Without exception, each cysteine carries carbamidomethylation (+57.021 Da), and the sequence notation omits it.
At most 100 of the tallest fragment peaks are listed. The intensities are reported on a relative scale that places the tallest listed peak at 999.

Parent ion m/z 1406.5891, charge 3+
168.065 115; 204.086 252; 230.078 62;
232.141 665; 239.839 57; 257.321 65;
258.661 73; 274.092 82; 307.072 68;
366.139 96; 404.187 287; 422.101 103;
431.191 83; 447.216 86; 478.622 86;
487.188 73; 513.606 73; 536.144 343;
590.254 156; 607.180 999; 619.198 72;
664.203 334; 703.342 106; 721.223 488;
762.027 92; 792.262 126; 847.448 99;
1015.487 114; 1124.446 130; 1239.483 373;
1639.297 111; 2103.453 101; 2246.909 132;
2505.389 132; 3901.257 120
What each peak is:
232.141  y2
404.187  y4
590.254  y6
703.342  y7
1124.446  y10
1239.483  y11
536.144  b4-NH3
607.180  b5-NH3
664.203  b6-NH3
721.223  b7-NH3
792.262  b8-NH3
230.078  DN internal
Call: CYDNAGGASYVVGQTWEKPYQGWMMVDCTCLGEGN[+0.9840]GR
Confidence: 60%
Close rivals: something else (confidence 40%)

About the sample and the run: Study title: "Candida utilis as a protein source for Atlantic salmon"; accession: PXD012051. The sample was taken from Salmo salar. Sample details: material: blood plasma. Peptides were produced with trypsin as the protease. The measurements were made on Q Exactive.